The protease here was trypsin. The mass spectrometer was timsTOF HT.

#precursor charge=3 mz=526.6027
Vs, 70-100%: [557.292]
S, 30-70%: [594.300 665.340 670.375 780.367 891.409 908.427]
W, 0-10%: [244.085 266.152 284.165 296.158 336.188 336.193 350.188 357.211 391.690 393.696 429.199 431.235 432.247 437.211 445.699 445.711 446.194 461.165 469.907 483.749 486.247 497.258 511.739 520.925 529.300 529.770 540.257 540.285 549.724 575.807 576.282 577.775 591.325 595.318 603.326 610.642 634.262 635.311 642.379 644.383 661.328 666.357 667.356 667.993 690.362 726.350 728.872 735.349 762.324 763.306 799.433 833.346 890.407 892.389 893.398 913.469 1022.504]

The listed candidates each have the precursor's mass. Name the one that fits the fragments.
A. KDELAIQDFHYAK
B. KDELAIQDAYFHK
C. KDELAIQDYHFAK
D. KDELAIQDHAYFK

B, KDELAIQDAYFHK.

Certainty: 0.99
Explained peaks: 431.235 is y3 | 594.300 is y4 | 665.340 is y5 | 780.367 is y6 | 908.427 is y7 | 603.326 is y10++ | 486.247 is b4 | 557.292 is b5 | 670.375 is b6 | 913.469 is b8 | 890.407 is y7-H2O | 891.409 is y7-NH3 | 445.711 is y7-H2O++ | 540.257 is b5-NH3 | 483.749 is b9-H2O++ | 529.300 is a5 | 642.379 is a6 | 520.925 is p-NH3+++ | 429.199 is int DELA